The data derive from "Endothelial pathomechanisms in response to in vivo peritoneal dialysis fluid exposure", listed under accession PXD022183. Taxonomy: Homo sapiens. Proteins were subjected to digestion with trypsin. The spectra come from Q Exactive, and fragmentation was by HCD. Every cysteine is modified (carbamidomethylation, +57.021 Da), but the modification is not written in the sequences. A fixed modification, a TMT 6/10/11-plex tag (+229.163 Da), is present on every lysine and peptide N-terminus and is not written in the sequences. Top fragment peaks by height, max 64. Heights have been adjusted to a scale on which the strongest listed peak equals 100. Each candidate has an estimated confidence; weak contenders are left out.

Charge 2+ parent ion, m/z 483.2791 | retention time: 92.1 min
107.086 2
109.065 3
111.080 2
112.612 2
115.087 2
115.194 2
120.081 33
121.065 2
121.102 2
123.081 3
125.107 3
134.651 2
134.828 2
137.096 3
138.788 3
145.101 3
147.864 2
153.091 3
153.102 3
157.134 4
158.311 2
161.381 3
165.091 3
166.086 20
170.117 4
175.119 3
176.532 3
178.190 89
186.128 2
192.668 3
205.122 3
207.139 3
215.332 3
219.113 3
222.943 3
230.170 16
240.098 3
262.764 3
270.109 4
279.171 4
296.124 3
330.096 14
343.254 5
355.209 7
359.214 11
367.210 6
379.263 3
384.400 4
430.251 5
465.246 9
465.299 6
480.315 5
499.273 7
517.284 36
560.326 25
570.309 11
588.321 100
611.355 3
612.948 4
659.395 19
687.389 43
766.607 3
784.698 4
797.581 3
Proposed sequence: EASAVLF
Confidence in the match: 98%
Other possibilities: none
Theoretical neutral mass: 964.5432 Da | Mass error: +0.4 ppm | Explained intensity: 56% | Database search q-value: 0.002 | Protein: Ribosomal protein S6 kinase alpha-3 (RPS6KA3, P51812) | Residues: 515-521 | Protein's organism: Homo sapiens
Peaks accounted for: b4 = 588.321, b5 = 687.389, b3 = 517.284, imm. F = 120.081, a4 = 560.326, y1 = 166.086, a5 = 659.395, intact tag = 230.170, b4-H2O = 570.309, b1 = 359.214, b3-H2O = 499.273, b2 = 430.251, y2 = 279.171